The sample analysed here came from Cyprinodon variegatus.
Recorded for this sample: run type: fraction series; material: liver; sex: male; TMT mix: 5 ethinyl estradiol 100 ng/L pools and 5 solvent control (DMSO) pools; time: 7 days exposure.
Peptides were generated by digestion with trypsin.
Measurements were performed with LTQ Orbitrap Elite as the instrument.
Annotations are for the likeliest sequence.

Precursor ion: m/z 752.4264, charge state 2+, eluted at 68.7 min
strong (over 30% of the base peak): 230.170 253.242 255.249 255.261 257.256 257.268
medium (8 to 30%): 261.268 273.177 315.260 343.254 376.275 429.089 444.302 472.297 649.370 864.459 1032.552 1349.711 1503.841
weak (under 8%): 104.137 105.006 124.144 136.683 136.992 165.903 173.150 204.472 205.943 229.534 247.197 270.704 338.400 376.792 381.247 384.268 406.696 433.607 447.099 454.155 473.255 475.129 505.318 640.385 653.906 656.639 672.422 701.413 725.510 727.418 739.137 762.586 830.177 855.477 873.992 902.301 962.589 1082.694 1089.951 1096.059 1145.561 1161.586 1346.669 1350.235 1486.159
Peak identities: 376.275 y1 | 505.318 y2 | 649.370 y4 | 864.459 y6 | 1032.552 y8 | 1161.586 y9 | 343.254 b1 | 472.297 b2 | 640.385 b4 | 727.418 b5 | 855.477 b6 | 315.260 a1 | 444.302 a2 | 1503.841 precursor | 230.170 tag ion
Peptide call: [TMT6plex]-IEPASQGSEK[TMT6plex]
Assignment confidence: very high, 99%
Also possible: none
Calculated monoisotopic mass: 1502.8346 Da
Error: +2.4 ppm
Share of listed intensity explained: 35%
Cleavages seen: 7 of 9
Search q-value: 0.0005
Protein: Microsomal triglyceride transfer protein (A0A3Q2CVG4)
Protein positions: 92-101
Organism: Cyprinodon variegatus
Observed mass: 1502.838 Da